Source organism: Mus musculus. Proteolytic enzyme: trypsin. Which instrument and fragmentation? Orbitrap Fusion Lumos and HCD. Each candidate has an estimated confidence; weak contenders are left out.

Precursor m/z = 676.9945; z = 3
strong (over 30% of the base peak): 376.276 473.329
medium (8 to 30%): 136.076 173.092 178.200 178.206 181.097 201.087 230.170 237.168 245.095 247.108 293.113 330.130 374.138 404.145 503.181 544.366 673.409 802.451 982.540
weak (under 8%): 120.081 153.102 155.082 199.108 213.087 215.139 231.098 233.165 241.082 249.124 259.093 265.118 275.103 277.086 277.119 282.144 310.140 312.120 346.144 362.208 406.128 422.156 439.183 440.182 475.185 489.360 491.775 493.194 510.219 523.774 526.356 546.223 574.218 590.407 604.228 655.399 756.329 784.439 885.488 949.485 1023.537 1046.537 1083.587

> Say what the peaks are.
376.276 -> y1 +K[+229.1629]; 473.329 -> y2 +P; 237.168 -> y2++; 544.366 -> y3 +A; 673.409 -> y4 +E; 802.451 -> y5 +E; 949.485 -> y6 +M[+15.9949]; 1046.537 -> y7 +P; 523.774 -> y7++; 201.087 -> b2 +AE; 330.130 -> b3 +E; 493.194 -> b4 +Y; 526.356 -> y3-H2O; 655.399 -> y4-H2O; 784.439 -> y5-H2O; 885.488 -> y6-CH4SO; 982.540 -> y7-CH4SO; 491.775 -> y7-CH4SO++; 1083.587 -> y8-CH4SO; 312.120 -> b3-H2O; 475.185 -> b4-H2O; 604.228 -> b5-H2O; 173.092 -> a2; 181.097 -> internal-TP-H2O; 199.108 -> internal-TP; 215.139 -> internal-LT; 231.098 -> internal-EE-CO; 241.082 -> internal-EE-H2O; 245.095 -> internal-PM[+15.9949]; 249.124 -> internal-EF-CO; 259.093 -> internal-EE; 265.118 -> internal-EY-CO; 275.103 -> internal-EY-H2O; 277.086 -> internal-M[+15.9949]E; 277.119 -> internal-EF; 293.113 -> internal-EY; 346.144 -> internal-TPM[+15.9949]; 362.208 -> internal-FLT; 374.138 -> internal-PM[+15.9949]E; 404.145 -> internal-EEY-H2O; 406.128 -> internal-M[+15.9949]EE; 422.156 -> internal-EEY; 440.182 -> internal-YEF; 503.181 -> internal-PM[+15.9949]EE; 574.218 -> internal-PM[+15.9949]EEA; 120.081 -> immonium F; 136.076 -> immonium Y; 230.170 -> whole tag

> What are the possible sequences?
{"AEEYEFLTPM[+15.9949]EEAPK[+229.1629]": "98%"}

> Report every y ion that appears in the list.
y1, y2, y3, y4, y5, y6 and y7.

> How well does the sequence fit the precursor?
Since the calculated m/z is 676.9940, the error works out to +0.8 ppm.

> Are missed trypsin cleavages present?
No.